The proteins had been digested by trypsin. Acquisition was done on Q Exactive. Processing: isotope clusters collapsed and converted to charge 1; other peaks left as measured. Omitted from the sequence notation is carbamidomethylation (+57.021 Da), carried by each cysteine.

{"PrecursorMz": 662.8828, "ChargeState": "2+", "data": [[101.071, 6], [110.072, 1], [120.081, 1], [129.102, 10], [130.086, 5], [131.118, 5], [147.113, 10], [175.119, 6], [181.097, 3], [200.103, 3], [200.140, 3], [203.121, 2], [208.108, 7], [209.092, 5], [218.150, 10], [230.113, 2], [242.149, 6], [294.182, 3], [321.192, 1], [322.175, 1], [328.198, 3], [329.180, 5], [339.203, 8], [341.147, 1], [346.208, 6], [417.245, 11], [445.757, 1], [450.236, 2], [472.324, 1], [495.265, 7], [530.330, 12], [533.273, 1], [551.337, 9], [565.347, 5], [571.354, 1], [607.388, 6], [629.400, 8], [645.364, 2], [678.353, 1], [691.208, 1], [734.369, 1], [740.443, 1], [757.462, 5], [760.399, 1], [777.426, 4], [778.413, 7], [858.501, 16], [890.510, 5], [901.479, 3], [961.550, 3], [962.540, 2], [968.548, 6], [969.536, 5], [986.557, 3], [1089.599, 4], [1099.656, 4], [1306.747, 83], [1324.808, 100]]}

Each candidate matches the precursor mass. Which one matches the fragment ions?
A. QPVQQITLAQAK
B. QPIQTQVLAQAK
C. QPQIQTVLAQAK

Result: B, QPIQTQVLAQAK. b and y ions matched to peaks: 6 for A, 11 for B and 8 for C.

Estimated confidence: 99%
What each peak is:
- 147.113: y1
- 218.150: y2
- 346.208: y3
- 417.245: y4
- 530.330: y5
- 629.400: y6
- 757.462: y7
- 858.501: y8
- 986.557: y9
- 1099.656: y10
- 339.203: b3
- 129.102: y1-H2O
- 130.086: y1-NH3
- 200.140: y2-H2O
- 328.198: y3-H2O
- 329.180: y3-NH3
- 968.548: y9-H2O
- 969.536: y9-NH3
- 208.108: b2-H2O
- 209.092: b2-NH3
- 321.192: b3-H2O
- 322.175: b3-NH3
- 450.236: b4-NH3
- 678.353: b6-H2O
- 777.426: b7-H2O
- 778.413: b7-NH3
- 890.510: b8-H2O
- 961.550: b9-H2O
- 1089.599: b10-H2O
- 101.071: a1